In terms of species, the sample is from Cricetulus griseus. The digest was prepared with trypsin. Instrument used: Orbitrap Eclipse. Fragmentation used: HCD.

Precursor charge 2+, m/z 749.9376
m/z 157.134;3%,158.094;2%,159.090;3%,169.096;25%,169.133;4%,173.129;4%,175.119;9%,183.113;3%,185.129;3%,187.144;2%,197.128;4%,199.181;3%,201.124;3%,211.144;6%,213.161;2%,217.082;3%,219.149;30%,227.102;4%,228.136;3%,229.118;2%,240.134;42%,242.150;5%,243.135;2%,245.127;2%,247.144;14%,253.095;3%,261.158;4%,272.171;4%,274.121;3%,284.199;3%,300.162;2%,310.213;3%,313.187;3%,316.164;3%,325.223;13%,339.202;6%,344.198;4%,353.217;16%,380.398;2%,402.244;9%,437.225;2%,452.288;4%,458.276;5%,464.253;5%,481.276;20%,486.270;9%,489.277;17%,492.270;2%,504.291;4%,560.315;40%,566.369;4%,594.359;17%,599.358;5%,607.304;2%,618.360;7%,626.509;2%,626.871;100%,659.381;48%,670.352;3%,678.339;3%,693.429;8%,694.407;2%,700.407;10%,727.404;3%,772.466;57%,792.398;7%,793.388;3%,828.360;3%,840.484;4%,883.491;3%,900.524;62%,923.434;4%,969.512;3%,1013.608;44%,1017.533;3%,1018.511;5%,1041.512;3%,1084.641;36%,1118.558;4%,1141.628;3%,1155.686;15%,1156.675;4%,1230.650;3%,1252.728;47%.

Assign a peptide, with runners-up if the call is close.
- VFPAALQLVASGAVR	99%

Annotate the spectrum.
int. AL-CO at 157.134, y1-NH3 at 158.094, int. PA at 169.096, y1 at 175.119, int. AL at 185.129, int. LV at 213.161, a2 at 219.149, int. GAV at 228.136, int. PAA at 240.134, int. LQ at 242.150, int. FP at 245.127, b2 at 247.144, int. LVA at 284.199, int. ALQ at 313.187, int. FPA at 316.164, b3 at 344.198, int. PAAL at 353.217, y4 at 402.244, a5 at 458.276, int. PAALQ at 481.276, b5 at 486.270, y5 at 489.277, y6 at 560.315, int. PAALQL at 594.359, b6 at 599.358, y13-NH3^2 at 618.360, y13^2 at 626.871, y7 at 659.381, y14^2 at 700.407, b7 at 727.404, y8 at 772.466, y9-NH3 at 883.491, y9 at 900.524, y10 at 1013.608, y11 at 1084.641, y12 at 1155.686, y13 at 1252.728

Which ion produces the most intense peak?
At m/z 626.871: y13^2, corresponding to the last 13 residues (PAALQLVASGAVR), charge 2+.

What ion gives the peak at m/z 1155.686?
m/z 1155.686 is due to y12, that is, the last 12 residues (AALQLVASGAVR), charge 1+.

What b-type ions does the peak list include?
b2, b3, b5, b6 and b7.

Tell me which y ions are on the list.
y1, y4, y5, y6, y7, y8, y9, y10, y11, y12, y13 and y14.